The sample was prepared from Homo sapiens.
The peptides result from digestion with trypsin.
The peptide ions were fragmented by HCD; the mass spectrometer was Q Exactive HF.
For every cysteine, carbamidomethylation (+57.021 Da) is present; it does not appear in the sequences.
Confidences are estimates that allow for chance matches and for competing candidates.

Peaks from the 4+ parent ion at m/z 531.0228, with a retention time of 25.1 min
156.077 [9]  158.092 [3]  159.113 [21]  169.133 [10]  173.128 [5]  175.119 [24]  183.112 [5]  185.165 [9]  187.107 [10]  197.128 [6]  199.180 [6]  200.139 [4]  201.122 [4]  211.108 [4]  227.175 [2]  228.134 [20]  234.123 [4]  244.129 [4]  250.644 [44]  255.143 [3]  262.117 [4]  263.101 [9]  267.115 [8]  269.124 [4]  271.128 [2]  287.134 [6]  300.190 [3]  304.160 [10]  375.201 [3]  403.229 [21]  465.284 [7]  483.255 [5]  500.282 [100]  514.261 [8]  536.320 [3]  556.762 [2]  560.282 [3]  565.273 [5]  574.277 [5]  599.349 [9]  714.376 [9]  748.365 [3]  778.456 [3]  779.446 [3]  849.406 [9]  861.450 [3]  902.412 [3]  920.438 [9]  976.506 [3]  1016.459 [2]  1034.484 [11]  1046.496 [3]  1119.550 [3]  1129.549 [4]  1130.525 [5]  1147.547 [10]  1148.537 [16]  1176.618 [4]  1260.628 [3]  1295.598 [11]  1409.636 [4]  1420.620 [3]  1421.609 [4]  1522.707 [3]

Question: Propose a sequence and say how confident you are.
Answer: INFNNATRDTIFDVPVER - firm

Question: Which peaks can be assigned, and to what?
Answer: y4 = 500.282, y4 2+ = 250.644, y1 = 175.119, y3 = 403.229, b2 = 228.134, b10 = 1147.547, internal VP-CO = 169.133, y2 = 304.160, internal FD = 263.101, y6 = 714.376, y5 = 599.349, internal VP = 197.128, y2-NH3 = 287.134, b10-H2O 2+ = 565.273, y12 3+ = 483.255, b10 2+ = 574.277, b10-NH3 = 1130.525, b2-NH3 = 211.108, internal NF = 262.117, a2 = 200.139, internal NF-CO = 234.123, y7 = 861.450, b11 = 1260.628, a10 = 1119.550, b3 = 375.201, b9 = 1046.496, y1-NH3 = 158.092

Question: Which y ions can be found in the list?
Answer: y1, y2, y3, y4, y5, y6, y7 and y12.